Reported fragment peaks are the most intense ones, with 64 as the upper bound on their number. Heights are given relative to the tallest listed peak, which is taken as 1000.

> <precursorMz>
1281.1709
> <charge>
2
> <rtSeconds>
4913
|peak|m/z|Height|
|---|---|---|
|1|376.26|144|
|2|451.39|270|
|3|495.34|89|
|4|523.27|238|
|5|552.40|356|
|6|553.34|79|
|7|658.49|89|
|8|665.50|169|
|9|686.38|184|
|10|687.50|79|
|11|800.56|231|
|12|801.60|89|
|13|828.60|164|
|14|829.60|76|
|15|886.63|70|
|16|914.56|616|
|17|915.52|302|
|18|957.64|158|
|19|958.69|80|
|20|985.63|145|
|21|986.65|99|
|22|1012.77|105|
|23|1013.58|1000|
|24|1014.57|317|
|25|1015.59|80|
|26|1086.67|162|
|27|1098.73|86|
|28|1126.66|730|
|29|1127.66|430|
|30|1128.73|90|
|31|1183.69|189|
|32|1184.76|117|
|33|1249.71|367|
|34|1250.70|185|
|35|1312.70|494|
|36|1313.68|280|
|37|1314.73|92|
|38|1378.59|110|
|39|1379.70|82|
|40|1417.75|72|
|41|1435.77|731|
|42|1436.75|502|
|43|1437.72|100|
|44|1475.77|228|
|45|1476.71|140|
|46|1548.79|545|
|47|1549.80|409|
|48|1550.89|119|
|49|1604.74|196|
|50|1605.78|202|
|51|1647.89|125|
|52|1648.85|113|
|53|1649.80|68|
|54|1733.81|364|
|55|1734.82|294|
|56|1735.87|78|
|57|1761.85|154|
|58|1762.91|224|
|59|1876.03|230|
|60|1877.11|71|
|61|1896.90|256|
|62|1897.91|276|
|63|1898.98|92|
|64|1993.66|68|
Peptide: [+304.2054]-AFYNNVLGEYEEYITK[+304.2054]
Match probability: 99%
Formula: C105[13C]14H177N25[15N]2O35
Calculated monoisotopic mass: 2560.3311 Da
Precursor error: -1.5 ppm
Backbone bonds with an ion: 15 of 15
Protein: Ornithine aminotransferase, mitochondrial (Oat, P04182)
Residues: 114-129
Measured neutral mass: 2560.327 Da
Order taken from the database: none
Matched peaks: 451.39 is y1, 552.40 is y2, 665.50 is y3, 828.60 is y4, 957.64 is y5, 1086.67 is y6, 1249.71 is y7, 1378.59 is y8, 1435.77 is y9, 1548.79 is y10, 1647.89 is y11, 1761.85 is y12, 1876.03 is y13, 376.26 is b1, 523.27 is b2, 686.38 is b3, 800.56 is b4, 914.56 is b5, 1013.58 is b6, 1126.66 is b7, 1183.69 is b8, 1312.70 is b9, 1475.77 is b10, 1604.74 is b11, 1733.81 is b12, 1896.90 is b13, 1417.75 is y9-H2O, 495.34 is a2, 658.49 is a3, 886.63 is a5, 985.63 is a6, 1098.73 is a7, 553.34 is y2 M+1, 687.50 is b3 M+1, 801.60 is b4 M+1, 829.60 is y4 M+1, 915.52 is b5 M+1, 958.69 is y5 M+1, 1014.57 is b6 M+1, 1127.66 is b7 M+1, 1184.76 is b8 M+1, 1250.70 is y7 M+1, 1313.68 is b9 M+1, 1379.70 is y8 M+1, 1436.75 is y9 M+1, 1476.71 is b10 M+1, 1549.80 is y10 M+1, 1605.78 is b11 M+1, 1648.85 is y11 M+1, 1734.82 is b12 M+1, 1877.11 is y13 M+1, 1897.91 is b13 M+1

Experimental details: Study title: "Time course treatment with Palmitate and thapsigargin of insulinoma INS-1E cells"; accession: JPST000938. This one is from Rattus rattus. Conditions of this sample: material: INS-1E insulinoma cells; strain: INS-1E. Proteolysis: trypsin. How were the spectra acquired? On LTQ Orbitrap Velos, using CID. Low-resolution MS/MS; allow 0.5 m/z on fragment masses.